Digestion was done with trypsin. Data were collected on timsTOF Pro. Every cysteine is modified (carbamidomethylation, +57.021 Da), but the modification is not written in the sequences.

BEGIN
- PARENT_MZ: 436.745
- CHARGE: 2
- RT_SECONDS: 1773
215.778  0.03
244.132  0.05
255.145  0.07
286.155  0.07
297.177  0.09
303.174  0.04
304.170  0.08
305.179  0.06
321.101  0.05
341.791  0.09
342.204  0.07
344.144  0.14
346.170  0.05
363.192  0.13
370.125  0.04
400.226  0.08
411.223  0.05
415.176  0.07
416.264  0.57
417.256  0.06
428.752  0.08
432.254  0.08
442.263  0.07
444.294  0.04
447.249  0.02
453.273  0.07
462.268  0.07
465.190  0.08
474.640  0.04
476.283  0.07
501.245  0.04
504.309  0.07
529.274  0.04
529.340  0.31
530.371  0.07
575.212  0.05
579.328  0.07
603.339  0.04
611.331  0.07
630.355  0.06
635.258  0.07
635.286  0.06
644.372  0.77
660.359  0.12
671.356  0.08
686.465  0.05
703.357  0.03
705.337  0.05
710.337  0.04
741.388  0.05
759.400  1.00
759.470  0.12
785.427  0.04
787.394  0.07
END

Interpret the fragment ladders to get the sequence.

Given a precursor m/z of 436.745 and a charge of 2+, the neutral mass equals 871.475 Da.

From the C-terminus, the y series, with water plus one proton (19.018) as its origin:
y ion 303.174: +284.156 = possibly Q + R (order not shown)
y ion 416.264: +113.090 = L/I
y ion 529.340: +113.076 = L/I
y ion 644.372: +115.032 = D
y ion 759.400: +115.028 = D
From the last y ion to the whole peptide (MH+): 113.08 = L/I

Reading, N- to C-terminus: LDDLL[gap 284.156] (unresolved stretches are given as masses). Each L may be isoleucine.

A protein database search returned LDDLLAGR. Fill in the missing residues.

284.156 = AGR (calculated 284.160)
Whole peptide: calculated 871.476 Da, measured 871.475.

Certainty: 0.99
Fragment ions:
303.174  y3
416.264  y4
529.340  y5
644.372  y6
759.400  y7
344.144  b3
286.155  y3-NH3
741.388  y7-H2O
342.204  int DLL